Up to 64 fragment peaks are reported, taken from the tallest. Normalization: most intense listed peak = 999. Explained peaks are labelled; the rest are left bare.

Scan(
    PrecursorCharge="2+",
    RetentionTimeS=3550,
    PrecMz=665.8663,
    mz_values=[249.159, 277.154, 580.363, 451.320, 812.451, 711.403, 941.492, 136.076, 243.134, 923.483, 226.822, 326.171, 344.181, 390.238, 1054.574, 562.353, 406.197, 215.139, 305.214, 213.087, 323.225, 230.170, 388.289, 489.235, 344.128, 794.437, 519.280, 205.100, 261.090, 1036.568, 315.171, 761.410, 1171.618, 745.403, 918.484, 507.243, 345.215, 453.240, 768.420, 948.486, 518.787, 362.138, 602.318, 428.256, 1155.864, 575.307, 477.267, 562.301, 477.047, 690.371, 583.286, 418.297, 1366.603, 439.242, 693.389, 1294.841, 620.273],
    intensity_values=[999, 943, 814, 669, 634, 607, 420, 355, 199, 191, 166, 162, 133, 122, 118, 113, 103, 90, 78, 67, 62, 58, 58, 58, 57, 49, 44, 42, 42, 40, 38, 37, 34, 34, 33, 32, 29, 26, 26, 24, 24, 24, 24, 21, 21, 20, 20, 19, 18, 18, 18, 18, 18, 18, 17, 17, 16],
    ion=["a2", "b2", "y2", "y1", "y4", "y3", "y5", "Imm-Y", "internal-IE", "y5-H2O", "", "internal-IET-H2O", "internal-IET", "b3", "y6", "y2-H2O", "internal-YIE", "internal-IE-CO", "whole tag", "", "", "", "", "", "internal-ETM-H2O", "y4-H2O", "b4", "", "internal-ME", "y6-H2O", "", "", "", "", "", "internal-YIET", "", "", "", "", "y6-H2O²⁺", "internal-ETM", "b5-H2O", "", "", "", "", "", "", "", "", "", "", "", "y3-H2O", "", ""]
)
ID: LYIETMEK[TMTpro]
ID confidence: confident, 99%
Modifications: a TMTpro tag on K8; Monoisotopic mass: 1329.7175 Da; Precursor mass error: +0.4 ppm; Bond coverage: 6 of 7; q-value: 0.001; Neutral mass: 1329.718 Da; Order taken from the database: L1-Y2

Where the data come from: Peptides were produced with trypsin as the protease. The mass spectrometer was Orbitrap Fusion Lumos.